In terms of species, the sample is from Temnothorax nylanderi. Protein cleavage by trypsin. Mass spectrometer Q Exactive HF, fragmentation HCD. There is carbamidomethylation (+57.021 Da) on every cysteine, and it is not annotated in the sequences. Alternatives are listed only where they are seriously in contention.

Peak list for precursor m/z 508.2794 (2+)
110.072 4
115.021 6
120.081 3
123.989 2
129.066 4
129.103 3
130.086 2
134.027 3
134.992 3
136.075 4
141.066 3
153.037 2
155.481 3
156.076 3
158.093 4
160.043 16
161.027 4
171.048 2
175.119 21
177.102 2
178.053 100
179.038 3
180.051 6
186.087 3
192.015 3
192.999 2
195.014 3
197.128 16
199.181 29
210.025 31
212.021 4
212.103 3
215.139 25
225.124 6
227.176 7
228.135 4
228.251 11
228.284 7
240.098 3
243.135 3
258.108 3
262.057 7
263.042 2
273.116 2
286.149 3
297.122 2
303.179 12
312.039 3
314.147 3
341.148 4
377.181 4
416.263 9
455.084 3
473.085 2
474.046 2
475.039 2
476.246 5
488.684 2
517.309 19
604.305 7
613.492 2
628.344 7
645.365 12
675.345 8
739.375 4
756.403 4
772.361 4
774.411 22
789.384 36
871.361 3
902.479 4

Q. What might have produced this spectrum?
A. IINAQVSDR
Conf.: 0.99
Could also be: none

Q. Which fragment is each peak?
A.
158.093 y1-NH3
175.119 y1
199.181 a2
227.176 b2
273.116 y2-NH3
314.147 int. NAQ
377.181 y3
476.246 y4
604.305 y5
675.345 y6
772.361 y7-NH3
789.384 y7
902.479 y8

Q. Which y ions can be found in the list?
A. y1, y3, y4, y5, y6, y7 and y8.